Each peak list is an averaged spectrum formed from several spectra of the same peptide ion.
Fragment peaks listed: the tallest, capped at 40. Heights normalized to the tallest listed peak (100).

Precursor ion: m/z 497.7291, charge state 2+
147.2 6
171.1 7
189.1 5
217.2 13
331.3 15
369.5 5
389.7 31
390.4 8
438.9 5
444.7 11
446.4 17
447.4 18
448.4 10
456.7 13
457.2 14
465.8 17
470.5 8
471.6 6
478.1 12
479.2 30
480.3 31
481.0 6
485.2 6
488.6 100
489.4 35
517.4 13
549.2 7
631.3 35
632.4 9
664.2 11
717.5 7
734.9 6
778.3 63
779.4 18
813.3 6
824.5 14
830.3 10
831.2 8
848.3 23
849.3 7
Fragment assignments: 147.2 is y1; 331.3 is y3; 446.4 is y4; 517.4 is y5; 631.3 is y6; 778.3 is y7; 389.7 is y7 2+; 447.4 is y8 2+; 217.2 is b2; 478.1 is b4; 549.2 is b5; 664.2 is b6; 848.3 is b8; 830.3 is b8-H2O; 189.1 is a2; 488.6 is precursor-H2O 2+; 632.4 is y6 isotope; 779.4 is y7 isotope; 849.3 is b8 isotope
Possible sequences:
1) TDM[Oxidation]NADAIK	secure, 99%
Modified residues: oxidation on M3
Calculated monoisotopic mass: 993.4437 Da
Bond coverage: 7 of 8
Source protein: Uncharacterized oxidoreductase C663.09c (SPCC663.09c, Q7Z9I2)
Protein positions: 193-201
Species: Schizosaccharomyces pombe
Stretches of unproven order: A7-I8

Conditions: The sample analysed here came from Schizosaccharomyces pombe. The experiment used CID for fragmentation. Low-resolution MS/MS; allow 0.5 m/z on fragment masses.